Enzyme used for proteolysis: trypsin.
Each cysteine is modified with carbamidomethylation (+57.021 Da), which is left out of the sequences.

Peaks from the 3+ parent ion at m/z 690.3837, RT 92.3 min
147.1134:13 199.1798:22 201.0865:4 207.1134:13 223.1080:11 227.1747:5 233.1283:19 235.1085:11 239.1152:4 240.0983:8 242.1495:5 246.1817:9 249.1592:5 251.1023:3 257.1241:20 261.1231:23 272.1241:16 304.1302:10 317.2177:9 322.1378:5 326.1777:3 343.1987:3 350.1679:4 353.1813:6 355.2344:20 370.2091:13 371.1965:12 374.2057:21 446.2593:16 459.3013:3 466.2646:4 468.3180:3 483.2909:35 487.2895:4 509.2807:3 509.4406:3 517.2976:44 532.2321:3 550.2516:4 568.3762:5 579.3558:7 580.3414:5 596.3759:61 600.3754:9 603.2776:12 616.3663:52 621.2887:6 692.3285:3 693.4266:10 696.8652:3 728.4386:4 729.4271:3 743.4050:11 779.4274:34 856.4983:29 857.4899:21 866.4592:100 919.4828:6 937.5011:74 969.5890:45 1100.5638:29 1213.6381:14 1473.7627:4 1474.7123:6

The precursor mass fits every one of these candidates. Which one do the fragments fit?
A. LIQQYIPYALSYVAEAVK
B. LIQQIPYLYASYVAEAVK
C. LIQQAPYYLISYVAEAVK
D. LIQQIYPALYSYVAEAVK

Option B, LIQQIPYLYASYVAEAVK.

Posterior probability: 99%
Peak annotations:
147.1134 y1
199.1798 a2
201.0865 AE internal
207.1134 YA-CO internal
223.1080 SY-CO internal
227.1747 b2
233.1283 PY-CO internal
235.1085 YA internal
242.1495 IQ internal
246.1817 y2
251.1023 SY internal
257.1241 QQ internal
261.1231 PY internal
272.1241 AEA internal
304.1302 YAS-H2O internal
317.2177 y3
322.1378 YAS internal
350.1679 SYV internal
355.2344 b3
370.2091 IQQ internal
374.2057 IPY internal
446.2593 y4
466.2646 b4-NH3
483.2909 b4
487.2895 IPYL internal
517.2976 y5
579.3558 b5-NH3
596.3759 b5
616.3663 y6
693.4266 b6
779.4274 y7
856.4983 b7
866.4592 y8
919.4828 y9-H2O
937.5011 y9
969.5890 b8
1100.5638 y10
1213.6381 y11
1473.7627 y13